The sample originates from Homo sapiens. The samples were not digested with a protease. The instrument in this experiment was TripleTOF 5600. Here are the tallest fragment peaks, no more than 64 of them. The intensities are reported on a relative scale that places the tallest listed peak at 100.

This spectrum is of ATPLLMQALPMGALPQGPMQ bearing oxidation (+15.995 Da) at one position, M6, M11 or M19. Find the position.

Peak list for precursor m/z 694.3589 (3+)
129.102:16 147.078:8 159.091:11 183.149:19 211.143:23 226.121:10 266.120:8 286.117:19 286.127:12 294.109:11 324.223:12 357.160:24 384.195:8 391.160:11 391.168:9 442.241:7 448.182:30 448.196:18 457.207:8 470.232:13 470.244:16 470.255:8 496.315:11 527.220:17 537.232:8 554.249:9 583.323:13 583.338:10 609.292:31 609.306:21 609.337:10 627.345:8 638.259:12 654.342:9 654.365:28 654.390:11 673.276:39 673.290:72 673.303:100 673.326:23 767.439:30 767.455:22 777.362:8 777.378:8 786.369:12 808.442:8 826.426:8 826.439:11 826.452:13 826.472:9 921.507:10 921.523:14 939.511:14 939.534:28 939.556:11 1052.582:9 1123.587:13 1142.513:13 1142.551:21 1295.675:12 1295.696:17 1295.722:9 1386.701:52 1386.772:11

With the modification at M19, the peptide reads ATPLLMQALPMGALPQGPM[+15.9949]Q. Fits M19, not M11: y4 at 448.182, y6 at 673.303 and b13 at 1295.675. Placement on M19 fits y4 at 448.182, y6 at 673.303 and b9 at 939.534; placement on M6 does not.

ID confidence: 0.99
Peak labels: 147.08 y1 | 286.13 internal PMG | 294.11 y2 | 324.22 internal PLL | 357.16 internal PMGA | 384.20 y4-64 | 391.17 y3 | 448.18 y4 | 470.24 internal PMGAL | 496.32 b5 | 583.32 internal PLLMQ | 609.31 y6-64 | 609.34 b6-18 | 627.35 b6 | 654.37 internal PLLMQA | 673.30 y6 | 786.37 y7 | 808.44 b8-18 | 826.45 b8 | 921.52 b9-18 | 939.53 b9 | 1142.55 y11 | 1295.68 b13